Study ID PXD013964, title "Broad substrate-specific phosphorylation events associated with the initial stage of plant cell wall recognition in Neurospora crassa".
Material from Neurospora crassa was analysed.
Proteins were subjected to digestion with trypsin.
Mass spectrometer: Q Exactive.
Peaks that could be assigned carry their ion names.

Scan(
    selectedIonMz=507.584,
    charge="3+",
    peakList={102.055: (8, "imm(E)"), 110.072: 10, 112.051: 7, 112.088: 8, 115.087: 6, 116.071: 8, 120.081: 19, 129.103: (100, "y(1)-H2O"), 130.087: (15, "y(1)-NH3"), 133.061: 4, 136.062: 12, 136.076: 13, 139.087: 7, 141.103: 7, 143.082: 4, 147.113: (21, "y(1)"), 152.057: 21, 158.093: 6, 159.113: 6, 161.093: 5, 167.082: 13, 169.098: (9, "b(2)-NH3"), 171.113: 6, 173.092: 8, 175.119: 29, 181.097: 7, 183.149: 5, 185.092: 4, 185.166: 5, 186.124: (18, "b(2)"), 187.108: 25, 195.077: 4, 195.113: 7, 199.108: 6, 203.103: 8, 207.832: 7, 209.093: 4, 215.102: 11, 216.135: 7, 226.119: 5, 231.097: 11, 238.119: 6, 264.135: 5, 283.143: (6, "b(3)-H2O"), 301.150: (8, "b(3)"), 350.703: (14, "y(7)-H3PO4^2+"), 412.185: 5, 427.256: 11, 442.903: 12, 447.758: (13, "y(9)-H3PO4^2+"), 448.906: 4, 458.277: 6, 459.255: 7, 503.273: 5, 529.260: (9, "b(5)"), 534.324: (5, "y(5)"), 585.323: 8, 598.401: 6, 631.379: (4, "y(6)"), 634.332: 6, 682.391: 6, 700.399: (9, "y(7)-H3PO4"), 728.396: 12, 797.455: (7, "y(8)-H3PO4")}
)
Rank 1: GKDVEPPS(ph)PTASKK
Probability correct: 99%
Modifications: phosphorylation on S8; Molecular formula: C62H106N17O25P; Calculated mass: 1519.7283 Da; Share of listed intensity explained: 37%; Neutral mass: 1519.730 Da; Order not shown by the fragments: G1-K2, V4-E5, P6-S8, T10-K13